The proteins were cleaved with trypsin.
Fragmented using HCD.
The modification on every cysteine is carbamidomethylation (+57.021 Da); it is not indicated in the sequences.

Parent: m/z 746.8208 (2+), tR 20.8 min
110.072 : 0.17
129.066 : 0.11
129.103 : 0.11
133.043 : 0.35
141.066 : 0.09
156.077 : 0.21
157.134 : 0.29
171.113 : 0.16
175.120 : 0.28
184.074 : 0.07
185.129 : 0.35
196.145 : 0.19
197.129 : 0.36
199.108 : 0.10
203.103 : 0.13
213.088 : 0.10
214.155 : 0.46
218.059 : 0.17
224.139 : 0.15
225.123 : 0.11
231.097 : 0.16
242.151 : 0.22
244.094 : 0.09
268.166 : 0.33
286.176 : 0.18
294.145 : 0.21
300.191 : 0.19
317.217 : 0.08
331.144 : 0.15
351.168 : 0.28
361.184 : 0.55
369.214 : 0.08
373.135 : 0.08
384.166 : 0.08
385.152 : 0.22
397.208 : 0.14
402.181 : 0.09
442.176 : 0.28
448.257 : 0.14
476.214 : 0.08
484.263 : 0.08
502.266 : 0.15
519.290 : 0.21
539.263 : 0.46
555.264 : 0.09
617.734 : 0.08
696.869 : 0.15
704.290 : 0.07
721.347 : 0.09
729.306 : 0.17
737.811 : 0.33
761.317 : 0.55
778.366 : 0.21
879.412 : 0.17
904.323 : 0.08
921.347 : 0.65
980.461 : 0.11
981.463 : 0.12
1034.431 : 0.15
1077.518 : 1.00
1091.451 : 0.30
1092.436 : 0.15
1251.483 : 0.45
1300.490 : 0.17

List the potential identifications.
QLCGLCGNNDGER, probability 0.99

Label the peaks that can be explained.
133.043 (imm(C(cam))) | 171.113 (int(GL)) | 175.120 (y1) | 214.155 (a2) | 218.059 (int(CG)) | 224.139 (b2-H2O) | 225.123 (b2-NH3) | 242.151 (b2) | 331.144 (int(LCG)) | 361.184 (y3) | 384.166 (b3-H2O) | 385.152 (b3-NH3) | 402.181 (b3) | 442.176 (b4-NH3) | 476.214 (y4) | 555.264 (b5-NH3) | 617.734 (y11-NH3 2+) | 704.290 (y6) | 737.811 (parent-H2O 2+) | 761.317 (y7) | 904.323 (y8-NH3) | 921.347 (y8) | 1034.431 (y9) | 1091.451 (y10) | 1251.483 (y11) | 1300.490 (b12-H2O)

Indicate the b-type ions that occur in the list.
b2 and b3.